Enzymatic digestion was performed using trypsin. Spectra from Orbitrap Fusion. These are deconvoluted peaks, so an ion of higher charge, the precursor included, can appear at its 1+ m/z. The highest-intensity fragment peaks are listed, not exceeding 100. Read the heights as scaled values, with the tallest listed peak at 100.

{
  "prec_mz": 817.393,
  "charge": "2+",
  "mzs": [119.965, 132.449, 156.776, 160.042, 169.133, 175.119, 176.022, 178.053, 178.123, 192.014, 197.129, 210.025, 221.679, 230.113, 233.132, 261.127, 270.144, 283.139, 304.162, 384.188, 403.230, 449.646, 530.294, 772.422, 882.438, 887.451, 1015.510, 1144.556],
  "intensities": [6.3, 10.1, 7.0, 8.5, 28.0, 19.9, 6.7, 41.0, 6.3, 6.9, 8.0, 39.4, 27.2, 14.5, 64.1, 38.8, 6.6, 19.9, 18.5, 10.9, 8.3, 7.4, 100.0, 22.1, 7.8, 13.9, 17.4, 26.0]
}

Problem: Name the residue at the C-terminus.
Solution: Arginine (R)

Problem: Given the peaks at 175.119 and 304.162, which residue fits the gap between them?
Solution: They sit 129.043 apart, and that matches glutamate (E) (residue mass 129.043).

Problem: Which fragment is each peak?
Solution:
y1	175.119
b2-CH4SO	197.129
a2	233.132
b2	261.127
y2	304.162
y3	403.230
y6	772.422
y7	887.451
y8	1015.510
y9	1144.556

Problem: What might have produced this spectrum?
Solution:
1. M[Oxidation]LTQEQDQQLVER	high, 99%